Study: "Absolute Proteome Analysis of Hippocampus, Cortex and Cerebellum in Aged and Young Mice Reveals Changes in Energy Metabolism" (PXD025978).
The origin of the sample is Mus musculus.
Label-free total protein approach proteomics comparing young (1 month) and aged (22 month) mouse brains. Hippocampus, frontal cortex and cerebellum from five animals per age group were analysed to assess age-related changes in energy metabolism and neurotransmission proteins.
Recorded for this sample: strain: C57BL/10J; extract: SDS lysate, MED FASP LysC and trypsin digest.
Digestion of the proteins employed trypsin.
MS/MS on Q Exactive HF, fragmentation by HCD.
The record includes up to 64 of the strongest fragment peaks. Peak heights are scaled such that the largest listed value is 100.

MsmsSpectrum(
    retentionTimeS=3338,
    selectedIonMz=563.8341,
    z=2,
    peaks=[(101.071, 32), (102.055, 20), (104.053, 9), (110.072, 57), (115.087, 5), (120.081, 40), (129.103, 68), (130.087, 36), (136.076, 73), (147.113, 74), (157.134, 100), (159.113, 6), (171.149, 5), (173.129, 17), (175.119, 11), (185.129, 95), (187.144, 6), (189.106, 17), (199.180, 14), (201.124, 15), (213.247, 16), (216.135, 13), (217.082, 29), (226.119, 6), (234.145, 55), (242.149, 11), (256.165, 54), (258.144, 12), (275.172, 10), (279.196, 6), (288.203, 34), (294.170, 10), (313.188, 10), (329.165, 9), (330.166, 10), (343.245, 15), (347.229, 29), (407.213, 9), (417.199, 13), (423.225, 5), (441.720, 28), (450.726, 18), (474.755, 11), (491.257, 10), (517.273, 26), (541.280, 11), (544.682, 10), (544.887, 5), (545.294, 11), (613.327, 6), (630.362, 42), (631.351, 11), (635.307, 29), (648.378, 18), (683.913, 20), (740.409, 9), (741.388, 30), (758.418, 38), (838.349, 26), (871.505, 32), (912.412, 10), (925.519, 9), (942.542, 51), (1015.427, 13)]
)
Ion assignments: imm. Q 101.071; y1-H2O+ 129.103; y1-NH3+ 130.087; y1+ 147.113; a2+ 157.134; b2+ 185.129; internal-LQ 242.149; b3+ 256.165; y2-NH3+ 258.144; y2+ 275.172; internal-ALQ 313.188; y4+ 517.273; y5-NH3+ 613.327; y5+ 630.362; y6-NH3+ 741.388; y6+ 758.418; y7+ 871.505; y8-NH3+ 925.519; y8+ 942.542
Peptide: ALALQLNQQK
Match confidence: very high
PTMs: none; Molecular formula: C49H87N15O15; Calculated monoisotopic mass: 1125.6506 Da; Error: +2.7 ppm; Intensity explained: 48%; Bond coverage: 7 of 9; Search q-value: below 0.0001; Protein: Dystonin (Dst, Q91ZU6); Species: Mus musculus; Stretches of unproven order: A1-L2, N7-Q8
Another precursor seems to contribute: LCYNPDFEK [z=2] - y3+ 423.225; y5+ 635.307; y7+ 912.412; y8+ 1015.427